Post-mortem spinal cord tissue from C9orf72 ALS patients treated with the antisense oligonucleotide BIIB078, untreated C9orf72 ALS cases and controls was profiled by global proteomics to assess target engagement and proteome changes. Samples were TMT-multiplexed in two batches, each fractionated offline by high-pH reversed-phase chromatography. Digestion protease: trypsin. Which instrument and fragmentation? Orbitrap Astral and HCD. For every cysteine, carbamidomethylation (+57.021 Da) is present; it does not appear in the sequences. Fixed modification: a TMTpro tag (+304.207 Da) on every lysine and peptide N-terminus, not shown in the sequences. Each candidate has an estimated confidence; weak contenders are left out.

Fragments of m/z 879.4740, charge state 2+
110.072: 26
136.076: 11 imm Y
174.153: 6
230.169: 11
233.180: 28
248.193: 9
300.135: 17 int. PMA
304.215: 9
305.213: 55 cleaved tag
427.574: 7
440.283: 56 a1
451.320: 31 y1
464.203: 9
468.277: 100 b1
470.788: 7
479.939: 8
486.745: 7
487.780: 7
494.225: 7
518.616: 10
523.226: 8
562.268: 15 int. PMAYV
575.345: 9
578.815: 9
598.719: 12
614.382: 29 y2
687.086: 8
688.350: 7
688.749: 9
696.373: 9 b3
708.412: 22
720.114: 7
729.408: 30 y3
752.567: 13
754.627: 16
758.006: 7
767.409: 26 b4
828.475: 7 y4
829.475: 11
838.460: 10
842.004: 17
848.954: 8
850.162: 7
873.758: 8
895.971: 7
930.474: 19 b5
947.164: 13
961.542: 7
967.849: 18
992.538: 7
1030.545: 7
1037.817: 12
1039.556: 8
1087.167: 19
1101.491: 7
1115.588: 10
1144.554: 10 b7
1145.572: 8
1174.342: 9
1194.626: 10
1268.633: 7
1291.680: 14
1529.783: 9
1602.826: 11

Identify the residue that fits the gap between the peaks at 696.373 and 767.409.
Observed difference: 71.036. Matching residue: alanine (A). Residue mass: 71.037.

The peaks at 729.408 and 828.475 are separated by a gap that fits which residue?
The distance between the peaks is 99.067, which fits the residue mass of valine (V), 99.068.

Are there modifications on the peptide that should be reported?
No modifications to list.

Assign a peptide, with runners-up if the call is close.
YPMAYVDYK
Assignment confidence: confident
Other candidates: -

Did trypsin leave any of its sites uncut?
There are none.

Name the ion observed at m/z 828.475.
The ion y4 gives the peak at m/z 828.475; it corresponds to the last 4 residues (VDYK), charge 1+.

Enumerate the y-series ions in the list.
y1, y2, y3 and y4.

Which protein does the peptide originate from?
Mitochondrial import receptor subunit TOM34 (TOMM34, Q15785), residues 101 to 109.